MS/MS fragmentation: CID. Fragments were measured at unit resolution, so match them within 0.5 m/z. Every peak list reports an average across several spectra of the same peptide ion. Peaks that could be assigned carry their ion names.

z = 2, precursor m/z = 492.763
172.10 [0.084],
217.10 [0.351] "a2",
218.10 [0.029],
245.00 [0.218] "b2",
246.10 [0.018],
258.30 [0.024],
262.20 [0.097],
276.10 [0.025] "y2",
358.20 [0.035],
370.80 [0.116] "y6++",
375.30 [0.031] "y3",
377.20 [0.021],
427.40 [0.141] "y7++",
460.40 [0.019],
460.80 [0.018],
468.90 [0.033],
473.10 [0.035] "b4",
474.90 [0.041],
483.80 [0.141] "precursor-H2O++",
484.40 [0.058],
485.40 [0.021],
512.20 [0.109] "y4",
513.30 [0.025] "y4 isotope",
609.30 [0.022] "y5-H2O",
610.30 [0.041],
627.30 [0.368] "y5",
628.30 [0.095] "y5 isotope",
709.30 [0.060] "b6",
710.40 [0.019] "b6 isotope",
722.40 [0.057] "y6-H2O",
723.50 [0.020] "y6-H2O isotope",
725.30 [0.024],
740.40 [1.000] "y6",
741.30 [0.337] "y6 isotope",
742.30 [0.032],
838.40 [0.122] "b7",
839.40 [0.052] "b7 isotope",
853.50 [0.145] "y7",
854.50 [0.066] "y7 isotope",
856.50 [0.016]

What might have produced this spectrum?
MLIDHVEK
Posterior probability: 99%

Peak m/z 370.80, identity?
Assignment for m/z 370.80: y6++, i.e. the last 6 residues (IDHVEK), charge 2+.

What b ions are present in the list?
b2, b4, b6 and b7.

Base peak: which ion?
It is y6 at m/z 740.40: the last 6 residues (IDHVEK), charge 1+.